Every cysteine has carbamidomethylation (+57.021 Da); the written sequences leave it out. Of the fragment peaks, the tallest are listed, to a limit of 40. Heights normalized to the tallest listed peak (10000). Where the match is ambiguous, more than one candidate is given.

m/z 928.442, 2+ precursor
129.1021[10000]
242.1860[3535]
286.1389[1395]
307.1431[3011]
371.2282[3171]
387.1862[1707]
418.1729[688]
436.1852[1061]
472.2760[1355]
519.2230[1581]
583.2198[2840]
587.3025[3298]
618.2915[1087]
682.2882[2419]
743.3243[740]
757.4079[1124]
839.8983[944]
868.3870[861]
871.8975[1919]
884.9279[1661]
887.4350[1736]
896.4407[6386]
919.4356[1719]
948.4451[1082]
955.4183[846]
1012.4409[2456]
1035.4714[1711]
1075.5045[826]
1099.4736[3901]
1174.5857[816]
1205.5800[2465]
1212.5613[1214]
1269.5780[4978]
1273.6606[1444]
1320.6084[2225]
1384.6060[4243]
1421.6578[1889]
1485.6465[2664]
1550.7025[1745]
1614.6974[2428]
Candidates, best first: {"LKETN(+0.98)GLSGSSVVM(+15.99)ECK": "near certain, 99%"}
Matched intensity: 95%; Bond coverage: 14 of 16; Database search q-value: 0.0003; Protein's organism: Homo sapiens; Precursor neutral mass: 1854.869 Da; Order not shown by the fragments: S11-V12, C16-K17
Explained peaks: y1-H2O 129.1021 | parent-CH4SO++ 896.4407 | y12 1269.5780 | y13 1384.6060 | y10 1099.4736 | b2 242.1860 | b5 587.3025 | b3 371.2282 | y2 307.1431 | y4 583.2198 | y14 1485.6465 | y12-CH4SO 1205.5800 | y9 1012.4409 | y15 1614.6974 | y5 682.2882 | y13-CH4SO 1320.6084 | y16++ 871.8975 | y14-CH4SO 1421.6578 | y15-CH4SO 1550.7025 | parent-H2O++ 919.4356 | y10-CH4SO 1035.4714 | internal-TN(+0.98)GL 387.1862 | y4-CH4SO 519.2230 | b13 1273.6606 | internal-N(+0.98)GL 286.1389 | b4 472.2760 | y11 1212.5613 | b7 757.4079 | y5-CH4SO 618.2915 | y9-CH4SO 948.4451 | y3 436.1852 | y16-CH4SO++ 839.8983 | y7 868.3870 | y8 955.4183 | b12 1174.5857 | y14++ 743.3243 | y3-H2O 418.1729

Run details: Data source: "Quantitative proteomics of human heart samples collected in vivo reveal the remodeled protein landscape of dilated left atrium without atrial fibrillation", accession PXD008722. The biological material was derived from Homo sapiens. Recorded for this sample: material: right atrium biopsy; clinical group: mitral valve regurgitation; fraction: 1. enzyme=trypsin. The instrument in this experiment was Q Exactive; ions were fragmented by HCD.